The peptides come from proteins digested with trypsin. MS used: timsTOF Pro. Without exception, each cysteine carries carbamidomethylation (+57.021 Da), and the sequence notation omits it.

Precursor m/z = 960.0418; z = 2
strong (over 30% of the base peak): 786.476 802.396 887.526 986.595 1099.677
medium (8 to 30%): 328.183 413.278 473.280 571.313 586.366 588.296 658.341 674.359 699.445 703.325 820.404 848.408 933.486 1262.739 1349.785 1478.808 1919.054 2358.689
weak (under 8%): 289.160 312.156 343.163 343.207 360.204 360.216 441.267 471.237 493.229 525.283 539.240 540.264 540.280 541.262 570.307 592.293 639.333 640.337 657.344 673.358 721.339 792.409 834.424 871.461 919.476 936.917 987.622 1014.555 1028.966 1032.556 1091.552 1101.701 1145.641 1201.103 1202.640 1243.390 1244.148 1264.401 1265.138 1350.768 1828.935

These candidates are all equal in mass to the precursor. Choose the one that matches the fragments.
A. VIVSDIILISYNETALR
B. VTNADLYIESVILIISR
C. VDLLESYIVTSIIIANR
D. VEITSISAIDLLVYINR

Final answer: C, VDLLESYIVTSIIIANR. The b and y ions that match come to 0 for A, 0 for B, 19 for C and 1 for D.

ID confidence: 99%
Fragment ions:
289.160 y2
360.204 y3
473.280 y4
586.366 y5
699.445 y6
786.476 y7
887.526 y8
986.595 y9
1099.677 y10
1262.739 y11
1349.785 y12
1478.808 y13
328.183 b3
441.267 b4
570.307 b5
657.344 b6
820.404 b7
933.486 b8
1032.556 b9
639.333 b6-H2O
802.396 b7-H2O
1014.555 b9-H2O
1202.640 b11-H2O
792.409 a7
493.229 int(LESY)